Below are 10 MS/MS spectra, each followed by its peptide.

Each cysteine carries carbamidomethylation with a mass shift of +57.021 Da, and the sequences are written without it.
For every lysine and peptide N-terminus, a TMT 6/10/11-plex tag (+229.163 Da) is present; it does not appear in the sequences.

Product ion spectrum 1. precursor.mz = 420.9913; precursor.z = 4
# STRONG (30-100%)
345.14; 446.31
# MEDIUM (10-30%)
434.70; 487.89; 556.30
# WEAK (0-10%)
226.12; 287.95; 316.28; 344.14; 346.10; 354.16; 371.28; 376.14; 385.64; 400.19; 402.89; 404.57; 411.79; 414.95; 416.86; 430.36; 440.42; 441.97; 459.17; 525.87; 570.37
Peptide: DPQHDLDRVK (99%)
Error: +0.0 ppm | Cleavages seen: 5 of 9 | Source protein: Cytochrome b-c1 complex subunit Rieske, mitochondrial (Uqcrfs1, Q9CR68)
Ion assignments: y3 2+ (316.28) | b1 (345.14) | b4 2+ (354.16) | y7 3+ (371.28) | b5 2+ (411.79) | y5 2+ (430.36) | y9 3+ (446.31) | y6 2+ (487.89) | y7 2+ (556.30) | b3 (570.37)

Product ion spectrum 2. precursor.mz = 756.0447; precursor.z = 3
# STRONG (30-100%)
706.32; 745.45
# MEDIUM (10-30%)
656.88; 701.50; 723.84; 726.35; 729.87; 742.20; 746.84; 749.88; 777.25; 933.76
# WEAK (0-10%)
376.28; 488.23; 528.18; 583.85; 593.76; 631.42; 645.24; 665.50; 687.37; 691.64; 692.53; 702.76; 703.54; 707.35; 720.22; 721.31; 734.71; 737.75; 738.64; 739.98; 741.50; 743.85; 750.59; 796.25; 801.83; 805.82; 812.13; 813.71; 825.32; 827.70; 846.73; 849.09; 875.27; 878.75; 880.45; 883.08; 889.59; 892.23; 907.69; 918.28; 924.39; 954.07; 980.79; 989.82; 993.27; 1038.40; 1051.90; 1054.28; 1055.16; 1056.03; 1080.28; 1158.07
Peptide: YRVPFYMSTDCESILR (99%)
Error: -0.1 ppm | Cleavages seen: 8 of 15 | Source protein: MAP/microtubule affinity-regulating kinase 4 (Mark4, Q8CIP4)
Ion assignments: y4 (488.23) | b7 2+ (593.76) | b10 2+ or b4 (745.45) | prec-H2O 3+ (749.88) | y6 (777.25) | b11 2+ (825.32) | b12 2+ (889.59) | y7 (892.23) | b13 2+ (933.76) | b14 2+ (989.82) | y8 (993.27) | y9 (1080.28)

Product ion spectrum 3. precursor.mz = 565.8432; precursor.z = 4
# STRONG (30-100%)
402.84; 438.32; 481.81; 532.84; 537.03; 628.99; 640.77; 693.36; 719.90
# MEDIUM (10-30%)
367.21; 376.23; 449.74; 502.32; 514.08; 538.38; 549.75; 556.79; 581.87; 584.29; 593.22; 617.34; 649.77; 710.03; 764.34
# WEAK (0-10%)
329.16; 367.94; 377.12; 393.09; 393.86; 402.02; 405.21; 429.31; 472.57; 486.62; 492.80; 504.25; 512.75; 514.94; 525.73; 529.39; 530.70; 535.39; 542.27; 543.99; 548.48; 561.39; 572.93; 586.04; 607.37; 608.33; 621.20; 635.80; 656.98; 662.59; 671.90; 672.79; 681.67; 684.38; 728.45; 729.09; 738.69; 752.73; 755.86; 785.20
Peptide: DQIAQLEASLSAAKK (99%)
Error: +1.3 ppm | Cleavages seen: 9 of 14 | Source protein: Lamin-B1 (Lmnb1, P14733)
Ion assignments: y1 (376.23) | y1 M+1 (377.12) | y3 2+ (402.84) | y4 2+ (438.32) | y5 2+ (481.81) | y10 3+ (492.80) | y6 2+ (538.38) | b8 2+ (549.75) | y7 2+ (581.87) | b9-H2O 2+ (584.29) | b9 2+ (593.22) | y8 2+ (617.34) | b10-H2O 2+ (640.77) | b10 2+ (649.77) | b11 2+ (693.36) | b12-H2O 2+ (719.90) | b13 2+ (764.34)

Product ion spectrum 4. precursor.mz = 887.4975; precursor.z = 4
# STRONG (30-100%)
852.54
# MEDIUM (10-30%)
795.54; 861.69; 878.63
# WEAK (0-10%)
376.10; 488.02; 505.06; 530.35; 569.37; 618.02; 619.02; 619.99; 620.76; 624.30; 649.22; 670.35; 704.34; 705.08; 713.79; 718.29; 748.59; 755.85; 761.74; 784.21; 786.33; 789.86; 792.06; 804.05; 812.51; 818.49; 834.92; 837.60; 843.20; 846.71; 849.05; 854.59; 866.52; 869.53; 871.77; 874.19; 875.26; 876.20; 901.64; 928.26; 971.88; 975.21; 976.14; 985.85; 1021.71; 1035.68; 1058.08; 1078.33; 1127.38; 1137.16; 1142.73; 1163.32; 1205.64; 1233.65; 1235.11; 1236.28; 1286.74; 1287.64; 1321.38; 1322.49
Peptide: GSAPAGNPGAAGPPLKPAVTLTSTPTQGESK (90%)
Error: -1.5 ppm | Cleavages seen: 7 of 30 | Source protein: Chromodomain-helicase-DNA-binding protein 8 (Chd8, Q09XV5)
Ion assignments: y4 (649.22) | b6 (670.35) | b15-H2O 2+ (713.79) | y21 3+ (846.71) | y6 (878.63) | b16 2+ (901.64) | y19 2+ (1205.64) | b24 2+ (1286.74)

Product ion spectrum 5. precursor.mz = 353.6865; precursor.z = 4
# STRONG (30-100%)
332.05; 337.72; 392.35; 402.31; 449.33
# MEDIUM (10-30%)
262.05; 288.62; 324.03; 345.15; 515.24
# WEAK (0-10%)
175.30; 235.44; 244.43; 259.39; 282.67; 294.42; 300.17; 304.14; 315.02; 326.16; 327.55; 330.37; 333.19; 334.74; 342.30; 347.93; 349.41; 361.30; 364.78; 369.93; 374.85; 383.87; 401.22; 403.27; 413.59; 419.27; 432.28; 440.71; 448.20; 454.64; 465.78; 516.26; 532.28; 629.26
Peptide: GDINHERGER (99%)
Error: +0.2 ppm | Cleavages seen: 4 of 9 | Source protein: Sodium/potassium-transporting ATPase subunit beta-1 (Atp1b1, P14094)
Ion assignments: y6 3+ (262.05) | y5 2+ (324.03) | y8 3+ (337.72) | y6 2+ (392.35) | b2 (402.31) | b2 M+1 (403.27) | y7-NH3 2+ or y7-H2O 2+ (440.71) | y7 2+ (449.33) | b3 (515.24) | b3 M+1 (516.26) | b4 (629.26)

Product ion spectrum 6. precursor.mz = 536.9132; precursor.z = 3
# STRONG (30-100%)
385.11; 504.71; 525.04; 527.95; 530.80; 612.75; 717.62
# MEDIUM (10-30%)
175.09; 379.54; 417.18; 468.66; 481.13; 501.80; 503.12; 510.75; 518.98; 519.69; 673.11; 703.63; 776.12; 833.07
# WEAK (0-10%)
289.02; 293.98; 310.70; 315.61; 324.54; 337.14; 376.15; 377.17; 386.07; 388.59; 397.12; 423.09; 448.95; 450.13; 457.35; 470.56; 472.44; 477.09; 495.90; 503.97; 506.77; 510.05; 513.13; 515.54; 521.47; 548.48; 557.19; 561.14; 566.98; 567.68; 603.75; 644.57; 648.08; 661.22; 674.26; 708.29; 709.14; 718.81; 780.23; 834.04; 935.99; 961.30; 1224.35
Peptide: GGCGSQCCQPIR (99%)
Error: +0.5 ppm | Cleavages seen: 8 of 11 | Source protein: Slit homolog 3 protein (Slit3, Q9WVB4)
Ion assignments: y1 (175.09) | y5 2+ (337.14) | b6-H2O 2+ (379.54) | y3 (385.11) | y3 M+1 (386.07) | b6 2+ (388.59) | y6 2+ (417.18) | b7 2+ (468.66) | y7 2+ (481.13) | y4 (513.13) | y8 2+ (525.04) | prec-H2O 3+ (530.80) | b4 (561.14) | b9 2+ (612.75) | b5 (648.08) | b10 2+ (661.22) | y5 (673.11) | y5 M+1 (674.26) | b11 2+ (717.62) | b6 (776.12) | y6 (833.07) | y6 M+1 (834.04) | y7 (961.30) | b9 (1224.35)

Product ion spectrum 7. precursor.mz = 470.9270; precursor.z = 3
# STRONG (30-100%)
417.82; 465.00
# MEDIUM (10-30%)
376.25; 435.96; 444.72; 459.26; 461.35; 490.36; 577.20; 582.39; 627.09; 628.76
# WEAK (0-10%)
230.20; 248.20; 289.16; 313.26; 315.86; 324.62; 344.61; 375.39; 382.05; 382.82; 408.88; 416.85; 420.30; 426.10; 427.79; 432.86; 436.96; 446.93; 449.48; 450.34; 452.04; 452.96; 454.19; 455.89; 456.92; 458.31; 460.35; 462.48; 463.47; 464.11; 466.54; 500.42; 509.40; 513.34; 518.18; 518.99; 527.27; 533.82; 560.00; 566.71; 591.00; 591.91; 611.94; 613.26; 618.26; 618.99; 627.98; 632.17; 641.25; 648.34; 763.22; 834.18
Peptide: SVSEMASNK (99%)
Error: +0.1 ppm | Cleavages seen: 5 of 8
Ion assignments: a1 or y3 2+ (289.16) | y4 2+ (324.62) | y1 (376.25) | b6 2+ (417.82) | b7 2+ (461.35) | prec-H2O 3+ (465.00) | y2 (490.36) | b8-H2O 2+ (509.40) | y3 (577.20) | b4 (632.17) | y4 (648.34) | b5 (763.22) | b6 (834.18)

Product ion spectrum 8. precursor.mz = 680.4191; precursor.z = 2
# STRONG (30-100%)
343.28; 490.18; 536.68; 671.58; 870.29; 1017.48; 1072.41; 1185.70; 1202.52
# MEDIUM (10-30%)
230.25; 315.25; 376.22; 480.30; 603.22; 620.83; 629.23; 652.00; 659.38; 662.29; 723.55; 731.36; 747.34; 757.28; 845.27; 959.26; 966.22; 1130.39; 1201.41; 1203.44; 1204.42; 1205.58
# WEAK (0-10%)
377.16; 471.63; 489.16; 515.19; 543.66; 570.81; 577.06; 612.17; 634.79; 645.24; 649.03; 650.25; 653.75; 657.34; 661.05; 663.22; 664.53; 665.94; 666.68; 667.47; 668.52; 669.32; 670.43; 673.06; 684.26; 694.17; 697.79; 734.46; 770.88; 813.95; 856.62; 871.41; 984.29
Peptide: LFLQNNLIR (99%)
Error: -0.0 ppm | Cleavages seen: 8 of 8 | Source protein: Reticulon-4 receptor-like 2 (Rtn4rl2, Q7M6Z0)
Ion assignments: a1 or y5 2+ (315.25) | b1 (343.28) | b2 (490.18) | y4 (515.19) | b3 (603.22) | y5-NH3 (612.17) | y5 (629.23) | prec-H2O 2+ (671.58) | b4 (731.36) | y6 (757.28) | b5 (845.27) | y7 (870.29) | y7 M+1 (871.41) | b6 (959.26) | y8 (1017.48) | b7 (1072.41) | b8 (1185.70)

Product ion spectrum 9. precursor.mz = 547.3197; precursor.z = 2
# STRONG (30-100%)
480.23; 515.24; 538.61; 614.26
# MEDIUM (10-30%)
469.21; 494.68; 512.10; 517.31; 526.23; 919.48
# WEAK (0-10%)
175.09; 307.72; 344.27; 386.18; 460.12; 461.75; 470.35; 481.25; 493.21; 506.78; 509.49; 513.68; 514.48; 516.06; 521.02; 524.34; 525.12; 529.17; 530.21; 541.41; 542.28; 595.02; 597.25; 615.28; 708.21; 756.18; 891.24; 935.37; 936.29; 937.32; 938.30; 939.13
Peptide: RLDAAYR (95%)
Error: +0.5 ppm | Cleavages seen: 3 of 6
Ion assignments: y1 (175.09) | b1 (386.18) | y4 (480.23) | prec-H2O 2+ (538.61) | b3-NH3 (597.25) | b3 (614.26) | b3 M+1 (615.28) | y6 (708.21) | b6 (919.48)

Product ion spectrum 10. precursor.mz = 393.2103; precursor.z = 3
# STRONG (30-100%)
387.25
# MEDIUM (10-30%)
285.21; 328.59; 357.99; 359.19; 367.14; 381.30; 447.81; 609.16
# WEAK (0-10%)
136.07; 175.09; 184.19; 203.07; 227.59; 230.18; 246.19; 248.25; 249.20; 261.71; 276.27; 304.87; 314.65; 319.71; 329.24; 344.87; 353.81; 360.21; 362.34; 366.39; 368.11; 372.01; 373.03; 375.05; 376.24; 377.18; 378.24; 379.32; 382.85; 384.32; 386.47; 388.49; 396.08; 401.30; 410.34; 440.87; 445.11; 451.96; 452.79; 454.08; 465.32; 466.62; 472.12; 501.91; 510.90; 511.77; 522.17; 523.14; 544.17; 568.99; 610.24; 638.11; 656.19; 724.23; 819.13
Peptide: HSDSYLAR (99%)
Error: +0.0 ppm | Cleavages seen: 7 of 7 | Source protein: SLIT-ROBO Rho GTPase-activating protein 1 (Srgap1, Q91Z69)
Ion assignments: imm(Y) (136.07) | y1 (175.09) | b2 2+ (227.59) | y2 (246.19) | y4 2+ (261.71) | b3 2+ (285.21) | b4 2+ (328.59) | b1 (367.14) | b1 M+1 (368.11) | prec-H2O 3+ (387.25) | b5 2+ (410.34) | b6 2+ (466.62) | y4 (522.17) | y4 M+1 (523.14) | y5 (609.16) | y5 M+1 (610.24) | b4 (656.19) | y6 (724.23) | b5 (819.13)

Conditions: The sample was sourced from Mus musculus. Protease: trypsin. Fragment ions were generated by CID. MS2 resolution: low (0.5 m/z tolerance).